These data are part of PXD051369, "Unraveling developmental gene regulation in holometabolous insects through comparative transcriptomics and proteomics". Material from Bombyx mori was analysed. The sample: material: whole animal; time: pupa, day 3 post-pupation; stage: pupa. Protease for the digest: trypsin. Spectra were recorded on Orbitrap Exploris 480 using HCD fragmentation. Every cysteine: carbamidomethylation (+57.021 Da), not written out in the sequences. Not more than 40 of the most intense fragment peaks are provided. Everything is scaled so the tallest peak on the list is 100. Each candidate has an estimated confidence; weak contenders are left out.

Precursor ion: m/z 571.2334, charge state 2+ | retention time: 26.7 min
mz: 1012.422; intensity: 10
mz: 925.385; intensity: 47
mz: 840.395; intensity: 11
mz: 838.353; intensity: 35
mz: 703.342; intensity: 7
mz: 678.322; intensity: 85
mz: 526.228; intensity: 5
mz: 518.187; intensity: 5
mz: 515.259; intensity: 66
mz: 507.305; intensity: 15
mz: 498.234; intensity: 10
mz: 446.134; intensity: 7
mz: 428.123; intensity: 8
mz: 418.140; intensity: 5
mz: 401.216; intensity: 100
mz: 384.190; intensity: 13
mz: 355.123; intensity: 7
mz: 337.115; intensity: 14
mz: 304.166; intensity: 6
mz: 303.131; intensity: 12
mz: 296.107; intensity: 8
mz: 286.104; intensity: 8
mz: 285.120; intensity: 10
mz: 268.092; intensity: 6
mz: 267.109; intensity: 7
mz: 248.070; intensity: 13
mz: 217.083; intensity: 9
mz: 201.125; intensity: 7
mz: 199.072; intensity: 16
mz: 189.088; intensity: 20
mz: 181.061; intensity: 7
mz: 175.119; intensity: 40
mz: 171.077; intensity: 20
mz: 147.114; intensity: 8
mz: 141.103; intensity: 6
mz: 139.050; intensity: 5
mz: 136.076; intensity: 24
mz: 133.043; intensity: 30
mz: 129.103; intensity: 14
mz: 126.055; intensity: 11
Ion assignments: y1 = 175.119, y2 = 304.166, y3 = 401.216, y4 = 515.259, y5 = 678.322, y6 = 838.353, y7 = 925.385, y8 = 1012.422, b2 = 217.083, y3-NH3 = 384.190, y4-NH3 = 498.234, b2-H2O = 199.072, b3-H2O = 286.104, b4-H2O = 446.134, a2 = 189.088, internal SC = 248.070, C(cam) immonium = 133.043, Y immonium = 136.076
Leading candidate: ESSCYNPER, 99%
Mods: only the fixed ones | Theoretical neutral mass: 1140.4506 Da | Intensity explained: 73% | Bond coverage: 8 of 8 | Protein's organism: Bombyx mori | Precursor neutral mass: 1140.452 Da